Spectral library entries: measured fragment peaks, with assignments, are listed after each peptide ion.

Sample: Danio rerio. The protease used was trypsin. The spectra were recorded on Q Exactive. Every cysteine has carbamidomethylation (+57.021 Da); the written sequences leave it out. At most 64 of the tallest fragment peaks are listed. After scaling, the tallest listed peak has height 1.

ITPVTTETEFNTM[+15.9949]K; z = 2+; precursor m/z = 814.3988
	120.081|0.22 (F immonium)
	129.102|0.42 (y1-H2O+)
	130.086|0.16 (y1-NH3+)
	136.061|0.08
	136.075|0.12
	147.113|0.29 (y1+)
	166.061|0.08
	169.133|0.61
	173.092|0.08
	175.119|0.30
	187.144|0.20 (a2+)
	197.128|0.47 (b2-H2O+)
	199.180|0.18
	201.123|0.10
	203.066|0.09
	209.103|0.12
	215.139|0.25 (b2+)
	216.098|0.08
	216.942|0.10
	227.175|0.14
	229.117|0.12
	239.113|0.13
	251.149|0.08
	262.139|0.09
	284.102|0.09
	288.202|0.14
	298.175|0.11 (int(TPV))
	301.129|0.61
	308.089|0.12
	316.150|0.10
	355.205|0.08
	364.233|0.15
	381.219|0.09
	387.269|0.17
	395.194|0.11 (y3+)
	402.176|0.23
	644.286|0.10
	668.849|0.09
	675.332|0.10
	698.419|1.00
	700.838|0.15
	707.833|0.08
	734.347|0.44
	782.351|0.11
	797.415|0.09
	805.404|0.11
	822.399|0.11 (y7-CH4SO+)
	886.400|0.12 (y7+)
	920.472|0.08
	955.483|0.09
	958.359|0.08
	1015.442|0.08 (y8+)
	1031.508|0.08
	1048.505|0.09
	1071.467|0.08
	1098.970|0.09
	1116.487|0.15 (y9+)
	1135.524|0.10
	1150.508|0.10
	1153.536|0.27 (y10-CH4SO+)
	1161.662|0.13
	1217.532|0.31 (y10+)
	1225.652|0.15
	1349.655|0.08 (y12-CH4SO+)
Probability: 99%

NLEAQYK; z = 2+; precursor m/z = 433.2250
	69.071|0.03
	69.223|0.13
	69.227|0.04
	70.029|0.04
	70.066|0.22
	72.081|0.34
	74.061|0.09
	84.045|0.19 (E-H2O immonium)
	84.081|0.31 (K-NH3 immonium)
	86.097|1.00 (L/I immonium)
	87.056|0.15 (a1+)
	88.040|0.29
	98.984|0.08
	101.071|0.19 (Q immonium)
	102.055|0.15 (E immonium)
	110.071|0.14
	118.086|0.05
	118.123|0.05
	120.081|0.14
	129.066|0.03
	129.102|0.50 (y1-H2O+)
	130.086|0.16 (y1-NH3+)
	136.075|0.36 (Y immonium)
	141.102|0.10
	147.113|0.33 (y1+)
	155.118|0.15
	166.086|0.04
	173.091|0.04
	175.119|0.12
	183.112|0.26
	187.144|0.05
	197.128|0.05
	199.180|0.05
	200.103|0.10 (int(AQ))
	200.139|0.73 (a2+)
	201.123|0.21
	207.113|0.03
	211.107|0.07 (b2-NH3+)
	215.138|0.12
	228.134|0.10 (b2+)
	236.629|0.07
	246.156|0.09
	248.161|0.04
	292.165|0.04 (y2-H2O+)
	310.175|0.27 (y2+)
	311.135|0.09 (int(EAQ-H2O))
	323.123|0.10
	324.156|0.04
	329.145|0.09 (int(EAQ))
	375.198|0.03
	376.198|0.03 (y6++)
	381.193|0.10
	415.257|0.11
	416.196|0.10
	420.224|0.04 (y3-H2O+)
	421.208|0.08 (y3-NH3+)
	438.235|0.03 (y3+)
	472.251|0.15
	506.273|0.04
	509.270|0.23 (y4+)
	620.302|0.12 (y5-H2O+)
	635.312|0.04
	638.312|0.21 (y5+)
	761.378|0.04
Probability: 99%

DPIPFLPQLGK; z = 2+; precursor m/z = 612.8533
	86.097|1.00 (L/I immonium)
	97.226|0.02
	101.071|0.05 (Q immonium)
	102.055|0.07
	102.092|0.07
	110.071|0.19
	120.081|0.27 (F immonium)
	123.116|0.03
	129.102|0.12 (y1-H2O+)
	130.086|0.04 (y1-NH3+)
	136.075|0.06
	147.112|0.09 (y1+)
	157.133|0.04
	171.076|0.05
	173.128|0.02
	175.119|0.05
	183.148|0.03
	185.092|0.14 (a2+)
	185.128|0.03
	185.164|0.02
	187.107|0.04 (y2-NH3+)
	187.144|0.06
	189.086|0.05
	191.118|0.02
	196.060|0.04
	197.129|0.04
	199.180|0.04
	201.123|0.04
	204.134|0.04 (y2+)
	213.087|0.28 (b2+)
	215.138|0.06
	217.080|0.04
	217.132|0.06 (int(PF-CO))
	223.155|0.03
	226.118|0.08 (int(PQ))
	233.164|0.02
	235.105|0.04
	242.149|0.03 (int(QL))
	243.133|0.03
	245.128|0.11 (int(PF))
	251.149|0.06
	284.186|0.02
	296.134|0.28
	302.158|0.02
	308.163|0.03 (b3-H2O+)
	317.218|0.14 (y3+)
	326.170|0.09 (b3+)
	334.140|0.03
	339.203|0.07 (int(LPQ))
	358.212|0.05 (int(IPF))
	381.219|0.05
	409.219|0.10
	450.270|0.09 (y8++)
	454.276|0.04
	466.239|0.04
	524.317|0.03
	542.329|0.41 (y5+)
	583.323|0.04 (int(PFLPQ))
	594.332|0.03
	655.412|0.07 (y6+)
	668.409|0.03
	696.408|0.05 (int(PFLPQL))
	802.477|0.03 (y7+)
	899.533|0.31 (y8+)
Probability: 99%

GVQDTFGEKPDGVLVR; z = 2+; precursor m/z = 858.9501
	120.080|0.08 (F immonium)
	129.102|0.37 (a2+)
	130.086|0.06
	136.075|0.05
	147.112|0.06
	157.097|0.11 (b2+)
	175.118|0.32 (y1+)
	175.132|0.04
	185.092|0.04
	201.123|0.03
	217.233|0.05
	226.081|0.04
	227.066|0.06
	240.133|0.05
	243.133|0.03
	244.092|0.21 (int(QD))
	257.159|0.03 (a3+)
	285.154|0.12 (b3+)
	308.088|0.04
	327.129|0.09 (int(QDT-H2O))
	328.112|0.05
	334.174|0.04
	343.159|0.03 (int(VQD))
	345.139|0.07 (int(QDT))
	387.271|0.08 (y3+)
	400.182|0.07 (b4+)
	456.209|0.04
	473.234|0.03 (a5+)
	483.215|0.06 (b5-H2O+)
	486.342|0.03 (y4+)
	501.228|0.12 (b5+)
	532.206|0.07
	535.306|0.05 (y10++)
	543.359|0.71 (y5+)
	585.256|0.03
	608.838|0.17 (y11++)
	620.304|0.03 (a6+)
	630.287|0.05 (b6-H2O+)
	648.296|0.05 (b6+)
	658.386|0.05 (y6+)
	659.360|0.26 (y12++)
	716.872|0.13 (y13++)
	755.438|1.00 (y7+)
	763.387|0.05
	771.895|0.11 (b15++)
	772.392|0.20 (y14-NH3++)
	780.901|0.24 (y14++)
	816.354|0.05 (b8-H2O+)
	830.424|0.04
	834.359|0.06 (b8+)
	840.932|0.03
	841.449|0.07
	849.943|0.11 (p-H2O++)
	850.439|0.16 (p-NH3++)
	883.533|0.39 (y8+)
	1012.580|0.13 (y9+)
	1069.594|0.69 (y10+)
	1174.535|0.08 (b11+)
	1216.665|0.43 (y11+)
	1317.718|0.24 (y12+)
	1330.635|0.03 (b13+)
	1432.738|0.25 (y13+)
	1543.756|0.04
	1560.771|0.04
Probability: 99%

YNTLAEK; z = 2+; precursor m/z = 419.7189
	60.045|0.16
	69.124|0.11
	70.066|0.22
	71.086|0.10
	72.081|0.71
	74.061|0.06 (T immonium)
	84.045|0.06 (E-H2O immonium)
	84.081|0.22 (K-NH3 immonium)
	85.102|0.05
	86.097|0.40 (L/I immonium)
	87.056|0.04 (N immonium)
	102.055|0.06 (E immonium)
	110.071|0.13
	112.087|0.03
	120.081|0.11
	129.102|0.32 (y1-H2O+)
	130.086|0.13 (y1-NH3+)
	136.075|1.00 (Y immonium)
	141.066|0.03
	141.102|0.06
	143.118|0.06
	147.044|0.03
	147.112|0.25 (y1+)
	149.023|0.12
	157.097|0.07
	158.092|0.05
	159.077|0.04
	169.096|0.05
	171.112|0.03
	173.129|0.05
	175.119|0.23
	185.165|0.06
	187.071|0.04
	197.128|0.04
	201.087|0.03
	201.123|0.05
	215.138|0.08
	233.092|0.10
	240.133|0.04
	251.151|0.04
	258.144|0.09 (y2-H2O+)
	261.086|0.05 (b2-NH3+)
	270.647|0.08
	276.155|0.06 (y2+)
	278.112|0.06 (b2+)
	288.203|0.08
	302.084|0.11
	319.110|0.12
	335.200|0.04
	347.105|0.05
	347.194|0.14 (y3+)
	375.101|0.06
	387.162|0.03
	404.187|0.38
	406.144|0.08
	415.226|0.04
	460.276|0.06 (y4+)
	479.226|0.05
	501.304|0.07
	561.326|0.10 (y5+)
	658.337|0.05 (y6-NH3+)
	675.366|0.06 (y6+)
	676.342|0.07
	740.332|0.04
Probability: 99%